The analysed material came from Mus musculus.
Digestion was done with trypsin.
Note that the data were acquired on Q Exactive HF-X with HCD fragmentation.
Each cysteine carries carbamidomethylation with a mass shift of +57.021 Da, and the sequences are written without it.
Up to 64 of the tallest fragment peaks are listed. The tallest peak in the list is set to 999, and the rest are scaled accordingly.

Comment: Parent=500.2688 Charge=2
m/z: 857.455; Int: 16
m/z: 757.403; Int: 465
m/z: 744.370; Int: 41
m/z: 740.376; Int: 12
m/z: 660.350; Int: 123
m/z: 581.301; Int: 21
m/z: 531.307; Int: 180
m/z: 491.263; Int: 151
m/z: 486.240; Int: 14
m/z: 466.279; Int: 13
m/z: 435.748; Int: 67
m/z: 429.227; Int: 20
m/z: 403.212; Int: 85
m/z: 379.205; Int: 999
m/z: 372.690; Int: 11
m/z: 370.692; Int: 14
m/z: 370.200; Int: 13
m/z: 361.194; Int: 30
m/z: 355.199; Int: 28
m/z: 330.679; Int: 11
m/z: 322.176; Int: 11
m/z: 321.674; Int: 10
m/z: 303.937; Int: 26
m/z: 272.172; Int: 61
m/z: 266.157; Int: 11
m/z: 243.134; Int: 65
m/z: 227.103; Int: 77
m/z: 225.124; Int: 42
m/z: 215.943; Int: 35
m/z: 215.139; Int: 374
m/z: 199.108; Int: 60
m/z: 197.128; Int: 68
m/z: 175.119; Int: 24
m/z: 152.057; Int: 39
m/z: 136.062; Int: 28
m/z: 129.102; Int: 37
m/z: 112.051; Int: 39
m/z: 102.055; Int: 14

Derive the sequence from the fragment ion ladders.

The precursor's neutral mass is 998.523 Da, given m/z 500.2688 and charge 2+.

Here is the y series, read from the C-terminus and starting from water plus a proton (19.018):
y1 175.119: +156.101 = R
y2 272.172: +97.053 = P
y3 403.212: +131.040 = M
y4 531.307: +128.095 = K
y5 660.350: +129.043 = E
y6 757.403: +97.053 = P
MH+ minus the last y ion: 242.13 = maybe E + L/I, or K + N; order not shown

From these steps alone: <gap 242.13>PEKMPR.

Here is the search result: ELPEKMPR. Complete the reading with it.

242.13 = EL (calculated 242.127)
Its calculated mass is 998.522 Da, and the precursor gives 998.523.

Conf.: 0.99
Peak labels:
a1 102.055
y1 175.119
int. PE-CO 199.108
a2 215.139
b2-H2O 225.124
int. PE 227.103
b2 243.134
y4^2 266.157
y2 272.172
y5-H2O^2 321.674
b3-H2O 322.176
y5^2 330.679
int. PEK 355.199
y6-H2O^2 370.200
y6-NH3^2 370.692
y6^2 379.205
y3 403.212
y7^2 435.748
int. PEKM 486.240
precursor-H2O^2 491.263
y4 531.307
y5 660.350
y6-NH3 740.376
y6 757.403